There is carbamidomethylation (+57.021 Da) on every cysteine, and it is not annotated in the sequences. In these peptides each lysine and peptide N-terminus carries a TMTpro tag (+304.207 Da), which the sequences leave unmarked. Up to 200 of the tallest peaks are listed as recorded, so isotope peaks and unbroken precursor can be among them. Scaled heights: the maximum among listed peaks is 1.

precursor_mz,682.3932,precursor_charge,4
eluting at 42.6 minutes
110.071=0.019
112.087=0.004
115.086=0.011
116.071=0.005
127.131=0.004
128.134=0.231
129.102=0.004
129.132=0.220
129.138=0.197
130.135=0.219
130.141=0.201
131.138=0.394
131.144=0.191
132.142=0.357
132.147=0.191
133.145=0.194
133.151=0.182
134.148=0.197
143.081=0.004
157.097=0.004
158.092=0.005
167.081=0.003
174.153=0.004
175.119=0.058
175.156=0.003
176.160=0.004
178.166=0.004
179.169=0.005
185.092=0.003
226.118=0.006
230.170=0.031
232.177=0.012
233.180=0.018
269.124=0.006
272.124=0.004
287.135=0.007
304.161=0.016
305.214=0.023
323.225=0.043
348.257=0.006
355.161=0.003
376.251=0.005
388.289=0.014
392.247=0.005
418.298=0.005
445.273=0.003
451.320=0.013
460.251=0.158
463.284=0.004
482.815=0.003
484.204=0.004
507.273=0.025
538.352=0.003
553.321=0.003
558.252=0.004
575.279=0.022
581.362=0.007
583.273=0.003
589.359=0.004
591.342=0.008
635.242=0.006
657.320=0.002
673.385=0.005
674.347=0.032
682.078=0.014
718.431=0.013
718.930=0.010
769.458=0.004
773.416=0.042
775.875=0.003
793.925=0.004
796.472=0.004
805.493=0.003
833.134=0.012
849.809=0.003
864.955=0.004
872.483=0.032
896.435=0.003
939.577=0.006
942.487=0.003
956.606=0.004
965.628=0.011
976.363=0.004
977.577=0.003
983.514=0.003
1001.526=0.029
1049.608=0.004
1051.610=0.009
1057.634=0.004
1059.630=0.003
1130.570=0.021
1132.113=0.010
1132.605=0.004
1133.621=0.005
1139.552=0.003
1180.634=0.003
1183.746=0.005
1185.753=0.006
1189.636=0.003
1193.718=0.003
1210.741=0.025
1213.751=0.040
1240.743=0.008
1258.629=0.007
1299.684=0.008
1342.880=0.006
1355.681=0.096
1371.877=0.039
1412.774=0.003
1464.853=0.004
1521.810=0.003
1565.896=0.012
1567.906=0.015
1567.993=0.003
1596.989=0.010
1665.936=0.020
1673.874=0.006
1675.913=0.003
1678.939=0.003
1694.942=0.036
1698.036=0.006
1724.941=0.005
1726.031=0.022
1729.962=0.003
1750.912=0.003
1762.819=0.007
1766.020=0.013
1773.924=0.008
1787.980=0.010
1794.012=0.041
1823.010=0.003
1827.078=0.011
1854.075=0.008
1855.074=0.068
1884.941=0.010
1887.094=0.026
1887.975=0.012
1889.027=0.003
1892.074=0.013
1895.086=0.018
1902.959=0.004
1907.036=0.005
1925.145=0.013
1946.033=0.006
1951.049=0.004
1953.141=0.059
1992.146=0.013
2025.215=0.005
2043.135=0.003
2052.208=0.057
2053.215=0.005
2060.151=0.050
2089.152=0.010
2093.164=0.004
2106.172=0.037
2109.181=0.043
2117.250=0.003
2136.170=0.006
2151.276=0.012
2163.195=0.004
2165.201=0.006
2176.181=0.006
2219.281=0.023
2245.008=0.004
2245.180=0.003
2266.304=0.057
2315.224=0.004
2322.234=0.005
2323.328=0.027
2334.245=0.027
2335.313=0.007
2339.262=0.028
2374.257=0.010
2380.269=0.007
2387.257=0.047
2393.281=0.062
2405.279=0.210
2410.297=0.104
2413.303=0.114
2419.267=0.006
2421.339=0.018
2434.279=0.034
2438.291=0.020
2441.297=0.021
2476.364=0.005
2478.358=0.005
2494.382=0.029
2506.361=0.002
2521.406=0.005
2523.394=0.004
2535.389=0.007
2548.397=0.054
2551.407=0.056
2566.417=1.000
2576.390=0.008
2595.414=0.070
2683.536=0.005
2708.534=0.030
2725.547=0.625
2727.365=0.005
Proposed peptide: SDKKPQEEVVVDGVER, 99%
Chemical formula: C100[13C]21H203N25[15N]6O38 | Error: +0.2 ppm | Share of listed intensity explained: 48% | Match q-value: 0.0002 | Organism: Rattus norvegicus | Precursor neutral mass: 2725.544 Da
Fragment matches: 112.087 imm(R-NH3); 127.131 reporter; 128.134 reporter; 129.132 reporter; 129.138 reporter; 130.135 reporter; 130.141 reporter; 131.138 reporter; 131.144 reporter; 132.142 reporter; 132.147 reporter; 133.145 reporter; 133.151 reporter; 134.148 reporter; 158.092 y1-NH3; 175.119 y1; 287.135 y2-NH3; 304.161 y2; 305.214 tag ion; 392.247 b1; 460.251 y4; 507.273 b2; 558.252 y5-NH3; 575.279 y5; 657.320 y6-NH3; 674.347 y6; 773.416 y7; 872.483 y8; 939.577 b3; 977.577 b9(2+); 983.514 y9-H2O; 1001.526 y9; 1130.570 y10; 1258.629 y11; 1355.681 y12; 1371.877 b4; 1596.989 b6; 1698.036 a7; 1726.031 b7; 1787.980 y13; 1827.078 a8; 1855.074 b8; 2335.313 y15

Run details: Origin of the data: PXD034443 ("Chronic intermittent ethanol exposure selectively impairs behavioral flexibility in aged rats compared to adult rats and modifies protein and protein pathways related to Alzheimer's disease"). The sample was obtained from Rattus norvegicus. The peptides come from proteins digested with trypsin. MS/MS acquired on Q Exactive HF.